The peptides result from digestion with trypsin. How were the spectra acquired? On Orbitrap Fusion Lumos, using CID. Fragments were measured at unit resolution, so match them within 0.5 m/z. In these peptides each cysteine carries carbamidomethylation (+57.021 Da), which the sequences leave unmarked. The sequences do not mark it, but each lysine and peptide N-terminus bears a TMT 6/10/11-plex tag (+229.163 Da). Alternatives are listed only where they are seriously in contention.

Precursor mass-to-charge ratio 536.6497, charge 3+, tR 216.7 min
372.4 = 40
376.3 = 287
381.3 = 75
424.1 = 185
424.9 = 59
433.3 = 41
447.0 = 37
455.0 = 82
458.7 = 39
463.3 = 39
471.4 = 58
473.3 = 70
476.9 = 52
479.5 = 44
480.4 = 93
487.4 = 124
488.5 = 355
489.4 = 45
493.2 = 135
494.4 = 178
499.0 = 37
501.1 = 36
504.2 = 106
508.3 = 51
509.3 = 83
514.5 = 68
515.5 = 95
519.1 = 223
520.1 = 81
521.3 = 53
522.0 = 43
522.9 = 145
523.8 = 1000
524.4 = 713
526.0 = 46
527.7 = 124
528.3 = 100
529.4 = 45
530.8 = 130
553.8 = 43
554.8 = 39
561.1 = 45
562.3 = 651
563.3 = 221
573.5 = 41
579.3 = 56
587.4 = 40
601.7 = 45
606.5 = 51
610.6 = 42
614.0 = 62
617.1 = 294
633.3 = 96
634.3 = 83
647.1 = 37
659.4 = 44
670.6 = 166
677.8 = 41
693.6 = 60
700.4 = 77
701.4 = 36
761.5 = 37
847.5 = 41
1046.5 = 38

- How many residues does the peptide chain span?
  The peptide has 9 residues.

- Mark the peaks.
  376.3 is y1, 381.3 is y4++, 424.1 is b5++, 455.0 is y5++, 488.5 is b6++, 523.8 is b7++, 530.8 is p-H2O+++, 562.3 is y2, 563.3 is y2 isotope, 587.4 is b3, 617.1 is b8++, 633.3 is y3, 700.4 is b4, 701.4 is b4 isotope, 761.5 is y4, 847.5 is b5, 1046.5 is b7

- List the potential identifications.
  FPLLM[+15.9949]QAWK (confidence 99%)